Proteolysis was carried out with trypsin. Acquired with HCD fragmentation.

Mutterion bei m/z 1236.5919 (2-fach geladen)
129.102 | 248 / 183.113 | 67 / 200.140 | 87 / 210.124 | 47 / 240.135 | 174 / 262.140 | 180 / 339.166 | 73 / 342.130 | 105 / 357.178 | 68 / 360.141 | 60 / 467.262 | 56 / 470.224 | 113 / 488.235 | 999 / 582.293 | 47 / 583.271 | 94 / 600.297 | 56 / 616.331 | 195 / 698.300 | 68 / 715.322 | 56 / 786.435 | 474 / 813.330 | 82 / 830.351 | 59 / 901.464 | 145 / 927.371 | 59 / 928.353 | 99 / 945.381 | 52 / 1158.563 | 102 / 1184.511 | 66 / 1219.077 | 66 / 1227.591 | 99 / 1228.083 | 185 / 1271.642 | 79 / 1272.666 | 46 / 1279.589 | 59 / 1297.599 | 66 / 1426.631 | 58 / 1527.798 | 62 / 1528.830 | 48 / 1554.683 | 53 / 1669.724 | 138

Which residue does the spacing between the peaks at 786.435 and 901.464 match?
gap=115.029; residue=aspartate (D); residue mass=115.027

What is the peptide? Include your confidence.
QVEKN[Deamidated]DDDQKIEQDGIKPEDK [99%]

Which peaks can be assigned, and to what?
129.102 -> y1-H2O+ | 200.140 -> a2+ | 210.124 -> b2-H2O+ | 262.140 -> y2+ | 339.166 -> b3-H2O+ | 342.130 -> PED internal | 357.178 -> b3+ | 467.262 -> b4-H2O+ | 470.224 -> y4-H2O+ | 488.235 -> y4+ | 582.293 -> b5-H2O+ | 583.271 -> b5-NH3+ | 600.297 -> b5+ | 616.331 -> y5+ | 698.300 -> b6-NH3+ | 715.322 -> b6+ | 786.435 -> y7+ | 813.330 -> b7-NH3+ | 830.351 -> b7+ | 901.464 -> y8+ | 927.371 -> b8-H2O+ | 928.353 -> b8-NH3+ | 945.381 -> b8+ | 1158.563 -> y10+ | 1184.511 -> b10-NH3+ | 1227.591 -> precursor-H2O++ | 1228.083 -> precursor-NH3++ | 1271.642 -> y11+ | 1297.599 -> b11-NH3+ | 1426.631 -> b12-NH3+ | 1527.798 -> y13+ | 1554.683 -> b13-NH3+ | 1669.724 -> b14-NH3+